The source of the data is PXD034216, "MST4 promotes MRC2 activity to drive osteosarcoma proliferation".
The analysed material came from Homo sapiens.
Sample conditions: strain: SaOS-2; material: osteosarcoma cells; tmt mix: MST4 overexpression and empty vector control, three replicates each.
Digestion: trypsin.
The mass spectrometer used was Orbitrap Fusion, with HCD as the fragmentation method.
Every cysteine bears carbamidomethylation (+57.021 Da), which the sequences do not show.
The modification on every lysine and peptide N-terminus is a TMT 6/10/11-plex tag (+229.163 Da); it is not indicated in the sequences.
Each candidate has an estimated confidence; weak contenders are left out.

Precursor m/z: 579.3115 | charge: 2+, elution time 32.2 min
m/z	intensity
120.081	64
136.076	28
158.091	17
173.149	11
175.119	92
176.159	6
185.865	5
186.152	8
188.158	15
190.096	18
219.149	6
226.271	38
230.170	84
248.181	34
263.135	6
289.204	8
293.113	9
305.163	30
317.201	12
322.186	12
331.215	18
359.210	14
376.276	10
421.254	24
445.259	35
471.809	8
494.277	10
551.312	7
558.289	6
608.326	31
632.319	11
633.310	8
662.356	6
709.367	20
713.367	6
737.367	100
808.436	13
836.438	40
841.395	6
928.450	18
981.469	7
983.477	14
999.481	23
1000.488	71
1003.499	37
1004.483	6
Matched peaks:
- F immonium, 120.081
- Y immonium, 136.076
- y(1)-17, 158.091
- y(1), 175.119
- tag ion, 230.170
- a(1), 289.204
- internal YE, 293.113
- y(2)-17, 305.163
- b(1), 317.201
- y(2), 322.186
- y(3), 421.254
- b(2), 445.259
- b(3), 608.326
- a(4), 709.367
- y(5), 713.367
- b(4), 737.367
- a(5), 808.436
- b(5), 836.438
ID: SQYEVFR
Match probability: 99%
Modifications: only the fixed ones; Molecular formula: C50[13C]4H81N12[15N]O15; Calculated mass: 1156.6080 Da; Error: +0.4 ppm; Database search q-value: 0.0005; From protein: AP-1 complex-associated regulatory protein (AP1AR, Q63HQ0); Precursor neutral mass: 1156.608 Da